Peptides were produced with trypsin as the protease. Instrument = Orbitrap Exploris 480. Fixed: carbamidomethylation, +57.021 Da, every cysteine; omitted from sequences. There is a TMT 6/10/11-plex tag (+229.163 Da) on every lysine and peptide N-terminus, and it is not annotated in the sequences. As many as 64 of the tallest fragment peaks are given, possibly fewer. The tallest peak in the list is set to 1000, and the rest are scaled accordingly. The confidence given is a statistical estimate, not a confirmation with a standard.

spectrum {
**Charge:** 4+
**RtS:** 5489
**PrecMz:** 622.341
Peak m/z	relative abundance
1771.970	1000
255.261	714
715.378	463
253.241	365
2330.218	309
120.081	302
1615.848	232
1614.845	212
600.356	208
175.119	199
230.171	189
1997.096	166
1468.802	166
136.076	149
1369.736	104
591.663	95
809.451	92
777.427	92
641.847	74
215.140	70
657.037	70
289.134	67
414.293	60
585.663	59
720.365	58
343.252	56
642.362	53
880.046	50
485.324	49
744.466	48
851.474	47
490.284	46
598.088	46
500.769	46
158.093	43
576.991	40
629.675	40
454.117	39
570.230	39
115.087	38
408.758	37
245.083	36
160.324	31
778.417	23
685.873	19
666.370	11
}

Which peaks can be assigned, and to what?
120.081,Imm-F
136.076,Imm-Y
158.093,y1-NH3
175.119,y1
230.171,tag ion
289.134,y2-NH3
343.252,b1
414.293,b2
485.324,b3
490.284,y4
500.769,b7-H2O^2
600.356,b4
629.675,y13^3
666.370,b13^3
715.378,b5
720.365,y6
1369.736,y9
1468.802,y10
1771.970,y12
1997.096,b13

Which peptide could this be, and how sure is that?
* LAADDFRVKYETELAMR: confident

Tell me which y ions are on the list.
y1, y4, y6, y9, y10, y12 and y13.

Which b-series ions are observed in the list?
b1, b2, b3, b4, b5 and b13.